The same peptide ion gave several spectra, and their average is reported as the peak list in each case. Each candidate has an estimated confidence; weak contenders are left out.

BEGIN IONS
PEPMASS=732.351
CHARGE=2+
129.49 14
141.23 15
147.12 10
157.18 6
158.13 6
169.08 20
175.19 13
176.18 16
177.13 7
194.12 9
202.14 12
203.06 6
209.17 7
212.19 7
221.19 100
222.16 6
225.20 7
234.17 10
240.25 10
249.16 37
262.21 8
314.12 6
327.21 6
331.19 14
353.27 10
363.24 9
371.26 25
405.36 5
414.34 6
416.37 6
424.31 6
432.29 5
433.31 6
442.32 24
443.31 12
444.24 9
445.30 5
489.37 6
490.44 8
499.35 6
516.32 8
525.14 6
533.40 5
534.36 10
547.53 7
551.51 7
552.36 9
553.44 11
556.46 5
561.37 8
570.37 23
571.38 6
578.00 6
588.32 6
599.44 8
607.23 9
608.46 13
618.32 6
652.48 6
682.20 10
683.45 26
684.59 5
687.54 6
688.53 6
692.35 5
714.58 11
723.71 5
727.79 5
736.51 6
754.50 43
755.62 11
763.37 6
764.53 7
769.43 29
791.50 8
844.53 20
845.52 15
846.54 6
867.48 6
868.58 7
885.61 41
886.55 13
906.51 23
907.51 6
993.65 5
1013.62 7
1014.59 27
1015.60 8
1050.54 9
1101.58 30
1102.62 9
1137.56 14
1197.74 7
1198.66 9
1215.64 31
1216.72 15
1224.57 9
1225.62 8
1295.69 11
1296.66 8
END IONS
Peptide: TFNSEMALQAHSK
Confidence in the match: 0.99
Molecular formula: C62H98N18O21S; Calculated mass: 1462.6875 Da; Matched intensity: 50%; Source protein: Histone deacetylase HDT2 (HDT2, Q9M4U5); Location: 285-297; Organism: Zea mays
Fragment ions: 147.12 y1; 221.19 a2; 234.17 y2; 249.16 b2; 353.27 y3-H2O; 363.24 b3; 371.26 y3; 424.31 y4-H2O; 432.29 b4-H2O; 433.31 b4-NH3; 442.32 y4; 552.36 y5-H2O; 561.37 b5-H2O; 570.37 y5; 571.38 y5 M+1; 608.46 y11 2+; 683.45 y6; 684.59 y6 M+1; 692.35 b6-H2O; 736.51 y7-H2O; 754.50 y7; 755.62 y7 M+1; 763.37 b7-H2O; 867.48 y8-H2O; 868.58 y8-NH3; 885.61 y8; 886.55 y8 M+1; 1014.59 y9; 1015.60 y9 M+1; 1101.58 y10; 1102.62 y10 M+1; 1198.66 y11-NH3; 1215.64 y11; 1216.72 y11 M+1

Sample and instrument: The analysed material came from Zea mays. How were the ions fragmented? By HCD. Fragment tolerance: 0.5 m/z.